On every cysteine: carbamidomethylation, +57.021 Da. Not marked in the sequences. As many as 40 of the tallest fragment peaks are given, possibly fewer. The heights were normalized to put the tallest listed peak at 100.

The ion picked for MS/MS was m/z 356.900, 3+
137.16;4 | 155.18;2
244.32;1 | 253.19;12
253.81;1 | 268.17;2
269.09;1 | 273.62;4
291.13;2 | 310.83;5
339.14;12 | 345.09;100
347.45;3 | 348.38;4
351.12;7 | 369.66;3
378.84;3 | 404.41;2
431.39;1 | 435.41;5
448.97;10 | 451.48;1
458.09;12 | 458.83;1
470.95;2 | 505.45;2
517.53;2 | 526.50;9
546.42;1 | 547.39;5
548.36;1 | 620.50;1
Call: QAIK[Label:13C(6)15N(2)]DTIK[Label:13C(6)15N(2)]K[Label:13C(6)15N(2)]
Estimated confidence: firm, 99%
Elemental formula: C28[13C]18H85N7[15N]6O14
Theoretical neutral mass: 1067.6765 Da
Cleavages seen: 6 of 8
Source protein: Cell division protein FtsA (ftsA, P63764)
Position in protein: 54-62
Organism: Staphylococcus aureus
Measured neutral mass: 1067.678 Da
Residues whose order the peaks leave open: Q1-A2, I7-K8
What each peak is: y1 = 155.18, y3 = 404.41, y4 = 505.45, y5 2+ = 310.83, y6 2+ = 378.84, y7 2+ = 435.41, b8 2+ = 458.09, y1-H2O = 137.16, b5-NH3 = 547.39, b8-H2O 2+ = 448.97, y4 2+ or y6 3+ = 253.19, b5-NH3 13C = 548.36

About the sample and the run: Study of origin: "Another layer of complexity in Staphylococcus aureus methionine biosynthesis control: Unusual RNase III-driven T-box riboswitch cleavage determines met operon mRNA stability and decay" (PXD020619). The sample material stems from Staphylococcus aureus subsp. aureus str. Newman. Recorded for this sample: strain: Newman; material: cells; medium: chemically defined medium without methionine; treatment: methionine addition after methionine deprivation; dose: 10 mM methionine. The peptides come from proteins digested with trypsin. Fragment masses are of low resolution, good to about 0.5 m/z.